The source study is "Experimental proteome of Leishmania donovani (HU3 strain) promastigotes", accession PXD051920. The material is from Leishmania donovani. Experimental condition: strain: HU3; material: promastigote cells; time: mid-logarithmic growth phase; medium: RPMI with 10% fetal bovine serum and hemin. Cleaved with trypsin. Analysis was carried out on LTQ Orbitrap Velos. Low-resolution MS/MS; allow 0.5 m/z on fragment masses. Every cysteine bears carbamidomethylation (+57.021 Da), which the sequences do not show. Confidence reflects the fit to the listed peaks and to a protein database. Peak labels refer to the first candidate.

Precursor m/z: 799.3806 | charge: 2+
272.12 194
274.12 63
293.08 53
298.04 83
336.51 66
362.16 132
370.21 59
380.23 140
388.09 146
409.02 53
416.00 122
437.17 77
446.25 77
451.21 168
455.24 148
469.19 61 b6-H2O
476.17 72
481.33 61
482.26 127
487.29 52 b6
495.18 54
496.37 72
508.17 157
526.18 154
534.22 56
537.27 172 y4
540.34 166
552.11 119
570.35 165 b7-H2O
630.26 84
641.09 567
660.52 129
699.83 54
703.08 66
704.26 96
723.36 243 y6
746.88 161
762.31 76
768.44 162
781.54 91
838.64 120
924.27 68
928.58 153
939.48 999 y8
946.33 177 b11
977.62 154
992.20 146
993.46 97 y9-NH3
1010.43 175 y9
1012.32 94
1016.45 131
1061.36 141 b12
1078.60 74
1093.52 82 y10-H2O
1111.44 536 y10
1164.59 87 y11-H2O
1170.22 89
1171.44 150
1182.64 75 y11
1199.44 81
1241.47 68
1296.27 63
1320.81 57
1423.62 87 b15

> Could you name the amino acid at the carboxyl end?
R (arginine).

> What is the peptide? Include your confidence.
AATTAATATDADSFQR
Conf.: 99%
Not ruled out: none close